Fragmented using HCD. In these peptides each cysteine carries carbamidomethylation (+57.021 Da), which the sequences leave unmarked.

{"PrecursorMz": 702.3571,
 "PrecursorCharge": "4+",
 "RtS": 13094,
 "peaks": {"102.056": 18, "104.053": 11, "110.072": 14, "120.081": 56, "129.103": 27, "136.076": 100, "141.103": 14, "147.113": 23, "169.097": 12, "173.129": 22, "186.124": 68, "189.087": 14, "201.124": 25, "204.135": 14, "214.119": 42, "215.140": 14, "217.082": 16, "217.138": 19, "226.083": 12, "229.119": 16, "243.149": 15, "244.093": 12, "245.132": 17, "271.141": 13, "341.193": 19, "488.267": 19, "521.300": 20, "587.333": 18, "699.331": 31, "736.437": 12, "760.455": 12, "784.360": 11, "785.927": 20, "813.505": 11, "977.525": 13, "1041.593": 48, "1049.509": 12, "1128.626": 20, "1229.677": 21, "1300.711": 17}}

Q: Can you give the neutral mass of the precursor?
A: In daltons, 2805.399, from (m/z − 1.00728) × 4.

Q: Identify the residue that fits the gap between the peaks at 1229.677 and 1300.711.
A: The spacing of 71.034 matches alanine (A), whose residue mass is 71.037.

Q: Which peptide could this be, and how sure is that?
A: NVEENLYSSSLGGGVATSPMLIVFHGK
Confidence: 99%

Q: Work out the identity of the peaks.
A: 136.076 -> Y immonium; 186.124 -> a_2; 120.081 -> F immonium; 1041.593 -> y_9; 214.119 -> b_2; 699.331 -> b_6; 129.103 -> y_1-18; 201.124 -> int SL; 147.113 -> y_1; 173.129 -> int SL-28; 1229.677 -> y_11; 1128.626 -> y_10; 521.300 -> y_9(2+); 785.927 -> y_16(2+); 217.138 -> int ML-28; 488.267 -> y_4; 341.193 -> y_3; 102.056 -> E immonium; 587.333 -> y_5; 1300.711 -> y_12; 245.132 -> int ML; 229.119 -> int VE; 189.087 -> int TS; 110.072 -> H immonium; 204.135 -> y_2; 271.141 -> int GGGV; 226.083 -> int EN-18; 244.093 -> int EN; 104.053 -> M immonium; 813.505 -> y_7

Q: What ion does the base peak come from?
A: The peak at m/z 136.076 is assigned to Y immonium, which represents the immonium ion of tyrosine.

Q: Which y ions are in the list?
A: y1, y2, y3, y4, y5, y7, y9, y10, y11, y12 and y16.

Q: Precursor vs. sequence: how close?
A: Computed m/z 702.3575, giving -0.5 ppm error.